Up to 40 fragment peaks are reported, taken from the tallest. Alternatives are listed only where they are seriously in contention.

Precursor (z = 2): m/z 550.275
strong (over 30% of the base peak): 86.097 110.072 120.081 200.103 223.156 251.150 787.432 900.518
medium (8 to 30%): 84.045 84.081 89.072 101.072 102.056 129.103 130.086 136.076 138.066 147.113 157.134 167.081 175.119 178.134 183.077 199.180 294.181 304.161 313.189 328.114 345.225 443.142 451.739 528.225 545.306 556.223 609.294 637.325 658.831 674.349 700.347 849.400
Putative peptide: HLPN(deam)DDLFK - 0.95
Modified residues: deamidation on N4; Elemental formula: C50H74N12O16; Calculated monoisotopic mass: 1098.5346 Da; Explained intensity: 51%; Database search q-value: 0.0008; From protein: Probable citrate synthase, mitochondrial (cts-1, P34575); Position in protein: 369-377; Taxon: Caenorhabditis elegans; Precursor neutral mass: 1098.535 Da
Explained peaks:
84.08: immonium K-NH3
86.10: immonium L/I
110.07: immonium H
120.08: immonium F
129.10: y1-H2O
130.09: y1-NH3
147.11: y1
223.16: a2
251.15: b2
294.18: y2
328.11: PN(deam)D internal
443.14: PN(deam)DD internal
556.22: PN(deam)DDL internal
637.33: y5
849.40: y7

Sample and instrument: Organisms in this study: Caenorhabditis elegans and Homo sapiens. The peptides result from digestion with trypsin. The measurements used Q Exactive HF as the mass spectrometer and HCD for fragmentation.